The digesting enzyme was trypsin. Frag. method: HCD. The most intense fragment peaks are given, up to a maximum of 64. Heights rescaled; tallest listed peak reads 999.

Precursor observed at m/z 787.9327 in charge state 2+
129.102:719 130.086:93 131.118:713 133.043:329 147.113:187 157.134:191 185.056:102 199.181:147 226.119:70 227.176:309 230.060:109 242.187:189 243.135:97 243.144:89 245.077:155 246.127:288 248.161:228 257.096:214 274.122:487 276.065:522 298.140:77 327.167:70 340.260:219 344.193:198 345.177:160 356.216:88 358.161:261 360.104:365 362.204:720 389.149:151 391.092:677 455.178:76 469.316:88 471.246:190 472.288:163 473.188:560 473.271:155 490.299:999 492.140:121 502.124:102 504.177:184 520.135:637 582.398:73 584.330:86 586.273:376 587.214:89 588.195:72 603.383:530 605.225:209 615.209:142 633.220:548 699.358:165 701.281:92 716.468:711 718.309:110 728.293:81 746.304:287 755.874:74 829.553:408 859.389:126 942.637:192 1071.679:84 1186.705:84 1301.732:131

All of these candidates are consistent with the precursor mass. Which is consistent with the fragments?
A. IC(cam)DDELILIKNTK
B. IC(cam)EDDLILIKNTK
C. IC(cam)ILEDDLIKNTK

Selected: A, IC(cam)DDELILIKNTK. Ion matches (b and y): 17 for A, 13 for B and 9 for C.

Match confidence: 99%
Fragment annotation:
129.102 → y1-18
130.086 → y1-17
133.043 → immonium C(cam)
147.113 → y1
199.181 → internal-LI-28
227.176 → internal-LI
242.187 → internal-IK
243.135 → internal-EL
243.144 → internal-KN
245.077 → internal-DE
246.127 → a2
248.161 → y2
274.122 → b2
276.065 → internal-C(cam)D
340.260 → internal-LIL
344.193 → y3-18
345.177 → y3-17
356.216 → internal-ELI
358.161 → internal-DEL
360.104 → internal-DDE
362.204 → y3
389.149 → b3
391.092 → internal-C(cam)DD
469.316 → internal-LIKN
471.246 → internal-DELI
472.288 → y4-18
473.188 → internal-DDEL
473.271 → y4-17
490.299 → y4
504.177 → b4
520.135 → internal-C(cam)DDE
603.383 → y5
605.225 → a5
615.209 → b5-18
633.220 → b5
716.468 → y6
718.309 → a6
728.293 → b6-18
746.304 → b6
829.553 → y7
859.389 → b7
942.637 → y8
1071.679 → y9
1186.705 → y10
1301.732 → y11